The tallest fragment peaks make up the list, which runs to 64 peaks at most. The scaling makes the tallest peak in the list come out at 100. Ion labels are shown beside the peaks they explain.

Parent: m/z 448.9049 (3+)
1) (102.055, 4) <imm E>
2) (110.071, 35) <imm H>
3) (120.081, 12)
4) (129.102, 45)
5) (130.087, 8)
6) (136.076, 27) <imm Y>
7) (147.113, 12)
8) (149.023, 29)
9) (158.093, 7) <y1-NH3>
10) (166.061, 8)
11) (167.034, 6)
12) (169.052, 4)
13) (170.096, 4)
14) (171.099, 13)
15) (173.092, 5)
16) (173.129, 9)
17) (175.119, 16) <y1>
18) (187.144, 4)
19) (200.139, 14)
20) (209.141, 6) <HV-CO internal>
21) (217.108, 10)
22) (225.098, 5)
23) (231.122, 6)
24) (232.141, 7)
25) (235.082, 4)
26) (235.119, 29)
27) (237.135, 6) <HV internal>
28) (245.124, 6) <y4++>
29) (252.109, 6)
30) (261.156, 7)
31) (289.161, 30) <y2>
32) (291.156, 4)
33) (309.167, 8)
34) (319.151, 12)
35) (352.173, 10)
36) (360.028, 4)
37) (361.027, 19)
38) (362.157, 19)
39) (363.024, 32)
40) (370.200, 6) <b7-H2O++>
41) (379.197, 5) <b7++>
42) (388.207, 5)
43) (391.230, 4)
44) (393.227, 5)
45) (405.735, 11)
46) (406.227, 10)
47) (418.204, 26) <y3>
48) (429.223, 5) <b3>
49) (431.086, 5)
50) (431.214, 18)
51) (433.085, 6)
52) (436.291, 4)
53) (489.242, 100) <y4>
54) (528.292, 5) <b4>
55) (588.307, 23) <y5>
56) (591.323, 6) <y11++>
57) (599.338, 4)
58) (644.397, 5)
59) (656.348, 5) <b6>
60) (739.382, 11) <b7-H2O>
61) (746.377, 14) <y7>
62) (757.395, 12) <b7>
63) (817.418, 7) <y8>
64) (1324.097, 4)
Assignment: YKHVAGTVAENR
ID confidence: 99%
Chemical formula: C58H93N19O18
Matched intensity: 45%
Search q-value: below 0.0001
Observed mass: 1343.693 Da
Order not fixed by the main ion series: K2-H3

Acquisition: The analysed material came from Arabidopsis thaliana. Anti-myc or anti-GFP magnetic bead IP from flower extracts, formaldehyde crosslinking in some; trypsin digestion; nanoLC-MS/MS on Q Exactive+ or TripleTOF 5600; spectral count quantification. The sample was digested using trypsin.